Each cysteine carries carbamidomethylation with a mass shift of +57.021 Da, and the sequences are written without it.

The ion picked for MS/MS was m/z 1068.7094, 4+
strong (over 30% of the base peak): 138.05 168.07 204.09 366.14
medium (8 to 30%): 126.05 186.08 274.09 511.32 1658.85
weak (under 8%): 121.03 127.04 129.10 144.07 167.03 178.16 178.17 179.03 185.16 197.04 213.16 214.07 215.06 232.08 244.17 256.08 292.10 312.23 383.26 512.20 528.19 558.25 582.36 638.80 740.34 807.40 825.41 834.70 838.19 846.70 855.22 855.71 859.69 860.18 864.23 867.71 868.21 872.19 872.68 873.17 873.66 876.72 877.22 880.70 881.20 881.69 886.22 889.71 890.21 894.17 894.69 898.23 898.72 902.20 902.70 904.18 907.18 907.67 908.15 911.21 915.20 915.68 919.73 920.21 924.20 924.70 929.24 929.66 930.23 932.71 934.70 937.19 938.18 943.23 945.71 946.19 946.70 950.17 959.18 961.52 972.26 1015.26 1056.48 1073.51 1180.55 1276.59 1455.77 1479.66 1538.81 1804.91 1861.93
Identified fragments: 1073.51 [y10]; 213.16 [b2 +VL]; 312.23 [b3 +V]; 383.26 [b4 +A]; 129.10 [y1-H2O]; 1056.48 [y10-NH3]; 185.16 [a2]; 138.05 [HexNAc fragment]; 144.07 [HexNAc fragment]; 168.07 [HexNAc-2H2O]; 186.08 [HexNAc-H2O]; 204.09 [HexNAc]; 274.09 [NeuAc-H2O]; 292.10 [NeuAc]; 366.14 [HexHexNAc]; 512.20 [HexHexNAcFuc]; 528.19 [Hex2HexNAc]; 1455.77 [Y0]; 1658.85 [Y1]; 1804.91 [Y1+Fuc]; 1861.93 [Y2]
Rank 1: VLVAPPSEEANTTK, glycosylated (about 2815 Da of glycan, composition uncertain), taking the precursor as the M+1 isotope peak (confidence 0.90)

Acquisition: Recorded for this sample: organism: Mus musculus; material: brain; treatment: untreated; extract: C18 desalting, MAX then HILIC glycopeptide enrichment. Proteins were cut into peptides with trypsin. MS/MS on Orbitrap Fusion Lumos, fragmentation by HCD.